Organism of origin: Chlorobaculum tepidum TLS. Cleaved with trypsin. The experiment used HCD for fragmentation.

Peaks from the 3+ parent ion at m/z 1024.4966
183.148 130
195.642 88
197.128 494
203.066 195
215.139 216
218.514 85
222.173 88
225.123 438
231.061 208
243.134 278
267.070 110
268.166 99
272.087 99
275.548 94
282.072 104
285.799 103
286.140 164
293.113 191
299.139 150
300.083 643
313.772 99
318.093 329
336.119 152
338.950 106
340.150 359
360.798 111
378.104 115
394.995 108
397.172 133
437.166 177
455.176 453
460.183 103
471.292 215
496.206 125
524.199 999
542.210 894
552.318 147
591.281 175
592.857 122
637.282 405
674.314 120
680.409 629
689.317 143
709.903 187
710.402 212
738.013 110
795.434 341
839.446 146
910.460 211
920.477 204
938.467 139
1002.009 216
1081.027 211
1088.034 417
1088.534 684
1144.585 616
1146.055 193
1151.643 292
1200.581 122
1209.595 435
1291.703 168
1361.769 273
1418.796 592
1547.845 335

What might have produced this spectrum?
(pyro)-QIDDSLELGDYYEEGPIKLDDYLTRK (confidence 99%)

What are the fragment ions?
- b5-H2O, 524.199
- b5, 542.210
- y18(2+)+i, 1088.534
- internal DDS-H2O, 300.083
- y5, 680.409
- y12, 1418.796
- a2, 197.128
- b4, 455.176
- b2, 225.123
- y18(2+), 1088.034
- b6-H2O, 637.282
- b3, 340.150
- y6, 795.434
- y13, 1547.845
- internal DDS, 318.093
- y9, 1151.643
- internal LE, 243.134
- y11, 1361.769
- internal LT, 215.139
- y16(2+), 1002.009
- y12(2+)+i, 710.402
- y7, 910.460
- internal DD, 231.061
- y15(2+), 920.477
- internal DS, 203.066
- internal YE, 293.113
- y12(2+), 709.903
- b4-H2O, 437.166
- internal LGD, 286.140
- internal GDY, 336.119
- y20-NH3(2+), 1200.581
- internal GPI, 268.166

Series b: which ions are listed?
b2, b3, b4 and b5.

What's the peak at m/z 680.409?
m/z 680.409, ion y5, the last 5 residues (YLTRK), charge 1+.

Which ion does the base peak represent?
That's b5-H2O at m/z 524.199, in other words the first 5 residues (QIDDS), charge 1+ after loss of water.